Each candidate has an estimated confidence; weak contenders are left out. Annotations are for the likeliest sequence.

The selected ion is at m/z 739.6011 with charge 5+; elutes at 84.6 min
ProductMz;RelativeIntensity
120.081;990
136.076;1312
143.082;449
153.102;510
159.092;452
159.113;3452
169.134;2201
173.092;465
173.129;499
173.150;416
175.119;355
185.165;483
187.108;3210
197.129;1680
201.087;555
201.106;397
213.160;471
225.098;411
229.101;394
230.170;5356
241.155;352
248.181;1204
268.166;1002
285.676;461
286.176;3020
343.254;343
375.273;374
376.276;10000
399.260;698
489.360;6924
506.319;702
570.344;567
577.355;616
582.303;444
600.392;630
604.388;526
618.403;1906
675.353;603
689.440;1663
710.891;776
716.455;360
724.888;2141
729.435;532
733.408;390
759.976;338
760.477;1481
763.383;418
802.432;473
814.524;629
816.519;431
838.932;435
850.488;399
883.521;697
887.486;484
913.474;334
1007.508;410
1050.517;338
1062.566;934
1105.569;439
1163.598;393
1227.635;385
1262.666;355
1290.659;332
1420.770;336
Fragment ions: 376.276: y1 +K(+229.16), 489.360: y2 +L, 618.403: y3 +E, 689.440: y4 +A, 760.477: y5 +A, 187.108: b2 +SV, 286.176: b3 +V, 399.260: b4 +L, 675.353: b13^2, 724.888: b14^2 +V, 838.932: b16^2 +PM, 913.474: b23^3, 600.392: y3-18, 268.166: b3-18, 159.113: a2, 143.082: int AA, 169.134: int VP-28, 173.092: int AE-28, 185.165: int VL-28, 197.129: int VP, 201.087: int AE, 201.106: int PM-28, 213.160: int VL, 225.098: int SH, 229.101: int PM, 570.344: int PDK(+229.16), 733.408: int PDK(+229.16)Y, 136.076: imm Y, 230.170: cleaved tag
Match: SVVLMSHLGRPDGVPMPDK(+229.16)YSLEPVAAELK(+229.16)
P(correct): 90%
Mods: a TMT 6/10/11-plex tag on K19 and a TMT 6/10/11-plex tag on K30 | Elemental formula: C160[13C]8H275N39[15N]2O47S2 | Theoretical neutral mass: 3693.0040 Da | Mass error: -9.4 ppm | Matched intensity: 75% | Cleavages seen: 12 of 29 | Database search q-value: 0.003 | Source protein: Phosphoglycerate kinase 1 (Pgk1, P09411) | Measured neutral mass: 3692.969 Da | Order not shown by the fragments: S1-V2, M5-G13, P15-M16, P17-E23, P24-V25

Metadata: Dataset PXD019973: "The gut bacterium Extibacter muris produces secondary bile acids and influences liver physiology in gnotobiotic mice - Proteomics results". Sample: Mus musculus. Sample details: material: liver. The peptides come from proteins digested with trypsin. The mass spectrometer used for acquisition was Q Exactive HF.